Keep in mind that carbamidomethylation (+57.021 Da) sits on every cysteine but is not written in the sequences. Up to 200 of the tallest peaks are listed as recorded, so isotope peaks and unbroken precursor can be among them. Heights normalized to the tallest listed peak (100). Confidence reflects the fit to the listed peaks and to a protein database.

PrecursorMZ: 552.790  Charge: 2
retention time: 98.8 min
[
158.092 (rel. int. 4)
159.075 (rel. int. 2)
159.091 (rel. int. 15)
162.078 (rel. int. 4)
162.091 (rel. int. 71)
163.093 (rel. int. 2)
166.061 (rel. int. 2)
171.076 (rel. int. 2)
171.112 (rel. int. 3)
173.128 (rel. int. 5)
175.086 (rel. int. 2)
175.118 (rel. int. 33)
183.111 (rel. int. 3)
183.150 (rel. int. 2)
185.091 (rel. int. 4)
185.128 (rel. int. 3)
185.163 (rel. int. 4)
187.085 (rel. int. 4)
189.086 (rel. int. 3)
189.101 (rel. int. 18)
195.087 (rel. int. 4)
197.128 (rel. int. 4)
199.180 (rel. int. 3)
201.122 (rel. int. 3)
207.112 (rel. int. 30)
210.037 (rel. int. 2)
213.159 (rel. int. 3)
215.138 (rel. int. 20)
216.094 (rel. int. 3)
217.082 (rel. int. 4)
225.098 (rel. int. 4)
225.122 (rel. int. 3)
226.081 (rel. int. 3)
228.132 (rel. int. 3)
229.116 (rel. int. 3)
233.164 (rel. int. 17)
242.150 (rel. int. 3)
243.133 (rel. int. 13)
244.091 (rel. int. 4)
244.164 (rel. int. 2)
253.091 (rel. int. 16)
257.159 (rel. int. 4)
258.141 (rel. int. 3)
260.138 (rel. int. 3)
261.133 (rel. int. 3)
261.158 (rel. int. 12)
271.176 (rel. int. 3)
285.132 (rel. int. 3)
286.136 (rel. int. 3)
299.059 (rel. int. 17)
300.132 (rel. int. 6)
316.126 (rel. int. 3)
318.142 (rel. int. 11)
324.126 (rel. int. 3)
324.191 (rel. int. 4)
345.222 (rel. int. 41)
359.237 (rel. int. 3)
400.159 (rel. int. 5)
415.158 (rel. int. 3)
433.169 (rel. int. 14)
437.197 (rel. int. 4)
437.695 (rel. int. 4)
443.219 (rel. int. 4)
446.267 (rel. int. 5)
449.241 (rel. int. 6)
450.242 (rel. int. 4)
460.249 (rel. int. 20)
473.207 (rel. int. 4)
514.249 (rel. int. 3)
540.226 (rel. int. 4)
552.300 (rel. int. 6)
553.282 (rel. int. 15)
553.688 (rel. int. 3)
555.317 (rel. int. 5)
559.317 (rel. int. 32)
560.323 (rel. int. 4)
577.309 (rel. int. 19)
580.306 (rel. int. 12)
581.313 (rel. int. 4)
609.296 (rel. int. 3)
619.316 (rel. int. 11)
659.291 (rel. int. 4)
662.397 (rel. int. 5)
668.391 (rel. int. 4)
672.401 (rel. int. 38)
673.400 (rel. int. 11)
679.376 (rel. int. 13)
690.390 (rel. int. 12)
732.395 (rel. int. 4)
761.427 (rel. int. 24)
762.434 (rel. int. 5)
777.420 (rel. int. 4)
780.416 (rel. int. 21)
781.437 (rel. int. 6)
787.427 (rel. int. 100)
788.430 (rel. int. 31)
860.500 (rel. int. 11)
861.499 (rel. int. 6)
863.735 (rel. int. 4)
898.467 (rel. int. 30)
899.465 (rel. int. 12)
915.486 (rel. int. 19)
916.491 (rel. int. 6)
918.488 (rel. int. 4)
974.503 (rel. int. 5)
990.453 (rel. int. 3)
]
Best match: (ac)-FQDLVDAVR, probability 99%
Molecular formula: C49H77N13O16 | Calculated monoisotopic mass: 1103.5611 Da | Explained intensity: 47% | Protein's organism: Homo sapiens | Observed mass: 1103.565 Da | Order not fixed by the main ion series: A7-V8
Assigned peaks: {"175.118": "y1 +R", "345.222": "y3 +AV", "460.249": "y4 +D", "559.317": "y5 +V", "672.401": "y6 +L", "787.427": "y7 +D", "915.486": "y8 +Q", "318.142": "b2 +(ac)-FQ", "433.169": "b3 +D", "158.092": "y1-17", "257.159": "y2-17", "443.219": "y4-17", "449.241": "y8-18^2", "300.132": "b2-18", "415.158": "b3-18", "162.091": "a1", "171.112": "internal AV", "185.163": "internal LV-28", "201.122": "internal DL-28", "213.159": "internal LV", "229.116": "internal DL", "244.091": "internal QD", "286.136": "internal VDA", "163.093": "a1 isotope", "560.323": "y5 isotope", "673.400": "y6 isotope", "788.430": "y7 isotope", "916.491": "y8 isotope"}

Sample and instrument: Organism of origin: Homo sapiens. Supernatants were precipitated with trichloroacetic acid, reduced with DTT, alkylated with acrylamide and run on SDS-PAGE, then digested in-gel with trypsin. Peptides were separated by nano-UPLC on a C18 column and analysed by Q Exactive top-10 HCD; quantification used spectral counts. The sample: material: monocyte culture supernatant (secretome); method: SDS-PAGE in-gel digest, nanoLC-MS/MS Q Exactive HCD, label-free. The protein sample was treated with trypsin for digestion. MS/MS fragmentation: HCD.